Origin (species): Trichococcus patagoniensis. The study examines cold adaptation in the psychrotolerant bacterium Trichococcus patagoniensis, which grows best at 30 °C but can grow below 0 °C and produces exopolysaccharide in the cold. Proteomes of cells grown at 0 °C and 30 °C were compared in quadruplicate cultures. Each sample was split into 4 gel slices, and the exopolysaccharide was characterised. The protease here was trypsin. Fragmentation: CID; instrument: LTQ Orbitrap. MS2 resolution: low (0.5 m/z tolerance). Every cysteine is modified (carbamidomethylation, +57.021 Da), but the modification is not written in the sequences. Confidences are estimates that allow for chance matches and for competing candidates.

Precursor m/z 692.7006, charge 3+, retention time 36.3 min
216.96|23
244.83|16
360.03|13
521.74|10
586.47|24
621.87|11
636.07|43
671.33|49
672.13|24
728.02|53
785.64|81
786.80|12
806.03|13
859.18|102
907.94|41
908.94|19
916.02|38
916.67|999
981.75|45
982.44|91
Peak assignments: 586.47 y10++, 636.07 y11++, 671.33 y12++, 728.02 y13++, 785.64 y14++, 916.67 y16++, 982.44 y17++, 244.83 b2+, 806.03 b7+, 216.96 a2+, 859.18 b15++ or y15++
Best candidate: LMDFDLAVEKQNQANVLK
Confidence: 99%
Modified residues: none
Theoretical neutral mass: 2075.0721 Da
Matched intensity: 87%
Cleavages seen: 7 of 17
From protein: Phosphoribosylformylglycinamidine synthase subunit PurL (purL, A0A2T5IIH5)
Position in protein: 609-626
Observed mass: 2075.080 Da